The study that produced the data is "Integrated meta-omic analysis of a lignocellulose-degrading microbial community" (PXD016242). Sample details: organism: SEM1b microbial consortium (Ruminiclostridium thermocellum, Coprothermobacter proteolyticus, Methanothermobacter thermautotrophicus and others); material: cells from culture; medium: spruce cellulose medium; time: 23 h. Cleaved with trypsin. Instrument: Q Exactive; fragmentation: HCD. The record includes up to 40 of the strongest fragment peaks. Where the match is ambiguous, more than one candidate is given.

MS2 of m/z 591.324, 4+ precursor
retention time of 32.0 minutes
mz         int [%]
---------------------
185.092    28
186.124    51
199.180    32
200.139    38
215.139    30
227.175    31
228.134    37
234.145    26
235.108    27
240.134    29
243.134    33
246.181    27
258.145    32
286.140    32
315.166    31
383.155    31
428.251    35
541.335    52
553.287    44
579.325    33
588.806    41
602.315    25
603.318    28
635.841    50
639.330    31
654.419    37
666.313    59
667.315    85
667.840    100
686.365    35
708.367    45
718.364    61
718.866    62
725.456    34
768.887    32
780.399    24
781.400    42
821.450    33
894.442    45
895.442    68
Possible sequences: {"GKEILLATTTGTAAADRVEAM[Oxidation]VK": "99%"}
Calculated mass: 2361.2574 Da; Intensity explained: 45%; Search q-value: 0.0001; Species: Coprothermobacter proteolyticus
Marked peaks: 186.124 -> b2, 246.181 -> y2, 315.166 -> b3, 428.251 -> b4, 541.335 -> b5, 553.287 -> y10²⁺, 588.806 -> y11²⁺, 635.841 -> y13-CH4SO²⁺, 639.330 -> y12²⁺, 654.419 -> b6, 667.840 -> y13²⁺, 686.365 -> y14-CH4SO²⁺, 718.364 -> y14²⁺, 718.866 -> y14²⁺ isotope, 725.456 -> b7, 768.887 -> y15²⁺